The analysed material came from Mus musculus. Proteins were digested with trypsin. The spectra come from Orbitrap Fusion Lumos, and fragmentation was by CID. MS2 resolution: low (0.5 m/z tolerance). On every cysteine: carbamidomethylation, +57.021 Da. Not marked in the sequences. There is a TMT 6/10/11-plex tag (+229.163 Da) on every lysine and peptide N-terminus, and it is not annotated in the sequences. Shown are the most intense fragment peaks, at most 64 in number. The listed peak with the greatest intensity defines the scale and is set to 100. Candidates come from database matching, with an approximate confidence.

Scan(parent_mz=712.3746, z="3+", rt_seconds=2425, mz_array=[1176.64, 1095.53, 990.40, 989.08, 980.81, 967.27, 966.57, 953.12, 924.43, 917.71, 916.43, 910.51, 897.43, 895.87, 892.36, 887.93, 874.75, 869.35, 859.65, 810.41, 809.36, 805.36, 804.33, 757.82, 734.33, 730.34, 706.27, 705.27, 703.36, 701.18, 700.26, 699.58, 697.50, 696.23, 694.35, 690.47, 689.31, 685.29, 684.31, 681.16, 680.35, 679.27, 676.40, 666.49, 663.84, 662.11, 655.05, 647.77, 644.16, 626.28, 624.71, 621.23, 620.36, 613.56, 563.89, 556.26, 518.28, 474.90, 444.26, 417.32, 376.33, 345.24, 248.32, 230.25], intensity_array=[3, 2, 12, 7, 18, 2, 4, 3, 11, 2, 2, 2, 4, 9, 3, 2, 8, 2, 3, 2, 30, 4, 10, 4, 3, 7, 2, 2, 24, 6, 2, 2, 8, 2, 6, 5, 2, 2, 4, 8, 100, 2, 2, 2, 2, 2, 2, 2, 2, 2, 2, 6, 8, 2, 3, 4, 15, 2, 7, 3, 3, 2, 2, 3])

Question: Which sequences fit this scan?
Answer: DFELASTQQRPDMVLR (confidence 99%)

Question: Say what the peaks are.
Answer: 518.28 = y4; 703.36 = b10++; 730.34 = y6; 734.33 = b4; 757.82 = y13++; 809.36 = b12++; 892.36 = b6; 895.87 = y15++; 924.43 = b14++; 980.81 = b15++

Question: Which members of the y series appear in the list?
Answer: y4, y6, y13 and y15.